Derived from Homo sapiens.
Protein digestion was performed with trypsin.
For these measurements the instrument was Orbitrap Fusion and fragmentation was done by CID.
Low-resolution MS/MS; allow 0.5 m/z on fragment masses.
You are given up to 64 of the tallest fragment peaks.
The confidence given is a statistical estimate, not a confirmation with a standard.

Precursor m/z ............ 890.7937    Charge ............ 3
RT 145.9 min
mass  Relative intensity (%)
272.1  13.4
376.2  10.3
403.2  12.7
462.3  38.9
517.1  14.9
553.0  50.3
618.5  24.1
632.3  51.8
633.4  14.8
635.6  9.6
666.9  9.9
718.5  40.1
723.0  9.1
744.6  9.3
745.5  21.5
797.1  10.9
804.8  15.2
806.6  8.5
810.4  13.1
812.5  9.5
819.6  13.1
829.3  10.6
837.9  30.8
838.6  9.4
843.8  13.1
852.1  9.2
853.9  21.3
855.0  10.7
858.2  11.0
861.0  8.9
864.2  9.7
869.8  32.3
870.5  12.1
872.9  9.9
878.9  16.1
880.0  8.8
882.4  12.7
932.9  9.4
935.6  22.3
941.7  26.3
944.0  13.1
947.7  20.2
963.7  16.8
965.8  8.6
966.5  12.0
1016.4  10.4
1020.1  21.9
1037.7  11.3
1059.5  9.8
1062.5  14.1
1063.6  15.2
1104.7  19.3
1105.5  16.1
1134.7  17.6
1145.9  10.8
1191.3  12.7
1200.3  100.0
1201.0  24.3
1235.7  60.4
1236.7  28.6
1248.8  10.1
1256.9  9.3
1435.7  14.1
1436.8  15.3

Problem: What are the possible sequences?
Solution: (+229.16)-QAQIASLYMPLYGM(+15.99)LLDNMPR
Match confidence: very high, 99%

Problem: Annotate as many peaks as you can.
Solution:
272.1,y2+
403.2,y3+
632.3,y5+
745.5,y6+
1062.5,y9+
1435.7,y12+
718.5,y12++
965.8,y16++
941.7,b7+
1104.7,b8+
553.0,b8++
1235.7,b9+
666.9,b10++
963.7,b15++
1020.1,b16++
1134.7,b18++
1200.3,b19++
1248.8,b20++
810.4,b6-H2O+
1191.3,b19-H2O++
633.4,y5+ 13C
1105.5,b8+ 13C
1236.7,b9+ 13C
1436.8,y12+ 13C